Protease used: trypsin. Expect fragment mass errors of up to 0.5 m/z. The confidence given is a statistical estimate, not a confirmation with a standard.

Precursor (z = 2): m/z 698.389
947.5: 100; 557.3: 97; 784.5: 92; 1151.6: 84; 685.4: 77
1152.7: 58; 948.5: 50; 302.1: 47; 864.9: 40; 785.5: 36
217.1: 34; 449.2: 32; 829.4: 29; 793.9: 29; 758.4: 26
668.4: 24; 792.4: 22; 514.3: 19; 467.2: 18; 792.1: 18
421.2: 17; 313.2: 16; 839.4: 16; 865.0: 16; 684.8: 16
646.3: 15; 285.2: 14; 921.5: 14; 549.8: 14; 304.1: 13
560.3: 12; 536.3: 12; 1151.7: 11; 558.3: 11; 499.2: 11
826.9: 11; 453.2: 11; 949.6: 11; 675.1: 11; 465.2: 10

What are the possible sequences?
{"MLGFYVQPLVTK": "99%"}

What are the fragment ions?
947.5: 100 y8; 557.3: 97 y5; 784.5: 92 y7; 1151.6: 84 y10; 685.4: 77 y6
1152.7: 58 unknown; 948.5: 50 y8 isotope; 302.1: 47 b3; 864.9: 40 unknown; 785.5: 36 y7 isotope
217.1: 34 a2; 449.2: 32 b4; 829.4: 29 unknown; 793.9: 29 unknown; 758.4: 26 unknown
668.4: 24 y6-17; 792.4: 22 unknown; 514.3: 19 unknown; 467.2: 18 unknown; 792.1: 18 unknown
421.2: 17 a4; 313.2: 16 unknown; 839.4: 16 b7; 865.0: 16 unknown; 684.8: 16 unknown
646.3: 15 unknown; 285.2: 14 unknown; 921.5: 14 unknown; 549.8: 14 unknown; 304.1: 13 unknown
560.3: 12 unknown; 536.3: 12 unknown; 1151.7: 11 unknown; 558.3: 11 y5 isotope; 499.2: 11 unknown
826.9: 11 unknown; 453.2: 11 unknown; 949.6: 11 unknown; 675.1: 11 unknown; 465.2: 10 unknown

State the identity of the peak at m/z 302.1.
m/z 302.1 is assigned as b3, that is, the first 3 residues (MLG), charge 1+.

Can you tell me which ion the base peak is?
The signal at m/z 947.5 is annotated y8: the last 8 residues (YVQPLVTK), charge 1+.